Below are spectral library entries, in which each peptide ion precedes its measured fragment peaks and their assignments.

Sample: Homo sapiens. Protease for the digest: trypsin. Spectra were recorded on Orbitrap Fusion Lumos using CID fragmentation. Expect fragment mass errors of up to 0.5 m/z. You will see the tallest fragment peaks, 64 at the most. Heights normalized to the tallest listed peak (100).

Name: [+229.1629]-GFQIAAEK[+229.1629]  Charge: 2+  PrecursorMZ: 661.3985
230.24(26.05);287.26(10.15) = b1+;376.34(49.12) = y1+;406.35(16.69) = a2+;434.35(22.34) = b2+;451.37(3.63);
489.46(7.92);490.42(3.82);505.40(26.76) = y2+;534.41(11.32) = a3+;545.43(3.59) = b3-NH3+;546.44(3.77);
562.42(79.35) = b3+;576.48(45.58) = y3+;582.92(6.45);584.17(4.82);589.49(4.08);590.48(5.23);
626.91(13.40);629.39(11.02) = y4-H2O+;630.93(55.27);631.58(4.41);635.53(3.55);637.54(3.66);
638.61(12.06);639.82(4.54);643.66(6.20);644.91(40.97);646.35(3.46);647.46(100.00) = y4+;
648.33(3.43) = y4+ isotope;650.06(3.60);652.77(44.07) = precursor-H2O++;675.51(43.36) = b4+;718.55(4.29) = a5+;733.58(3.41);
746.54(44.17) = b5+;747.48(5.76) = b5+ isotope;760.56(42.02) = y5+;777.49(3.49);789.55(3.40) = a6+;817.58(31.30) = b6+;
833.47(6.37);870.71(3.31) = y6-H2O+;871.64(9.88) = y6-NH3+;888.63(25.93) = y6+;889.62(3.81) = y6+ isotope;890.56(4.53);
918.59(4.30) = a7+;946.67(53.76) = b7+;964.62(11.65);1003.73(3.63);1035.70(14.29) = y7+;1092.73(27.83);
1132.66(6.41);1146.73(6.21);1147.66(4.48);1148.75(4.75);1149.76(34.42);1163.77(57.71);
1164.77(66.85);1165.80(24.82);1166.78(45.04);1167.75(41.89)
Assignment confidence: confident, 99%